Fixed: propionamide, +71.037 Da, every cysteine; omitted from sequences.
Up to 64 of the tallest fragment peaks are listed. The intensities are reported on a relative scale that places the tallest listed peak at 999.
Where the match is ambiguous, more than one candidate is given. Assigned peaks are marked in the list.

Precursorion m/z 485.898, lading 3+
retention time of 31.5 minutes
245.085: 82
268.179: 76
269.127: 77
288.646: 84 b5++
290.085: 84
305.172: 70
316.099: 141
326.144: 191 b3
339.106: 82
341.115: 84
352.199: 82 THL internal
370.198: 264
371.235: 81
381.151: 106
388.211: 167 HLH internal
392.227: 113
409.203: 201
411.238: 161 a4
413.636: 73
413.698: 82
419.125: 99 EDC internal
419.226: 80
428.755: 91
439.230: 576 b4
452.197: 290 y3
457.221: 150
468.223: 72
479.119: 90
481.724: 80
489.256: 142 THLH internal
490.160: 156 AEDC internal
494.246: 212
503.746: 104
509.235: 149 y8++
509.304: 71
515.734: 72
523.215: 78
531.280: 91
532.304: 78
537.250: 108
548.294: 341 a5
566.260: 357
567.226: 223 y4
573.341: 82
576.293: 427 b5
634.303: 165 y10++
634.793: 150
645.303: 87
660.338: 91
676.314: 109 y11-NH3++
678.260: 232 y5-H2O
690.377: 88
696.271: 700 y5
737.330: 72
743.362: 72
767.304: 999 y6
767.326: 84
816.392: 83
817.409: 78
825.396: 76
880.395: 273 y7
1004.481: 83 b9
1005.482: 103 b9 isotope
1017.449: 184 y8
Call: STHLHLAEDCMK [confident]
Modified residues: only the fixed ones | Intensity explained: 58% | Peptide ends: one end was not made by the enzyme | Order not shown by the fragments: S1-T2, C10-K12

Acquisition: The biological source of the sample is Homo sapiens. Protease for the digest: trypsin. Instrument for these spectra: timsTOF Pro.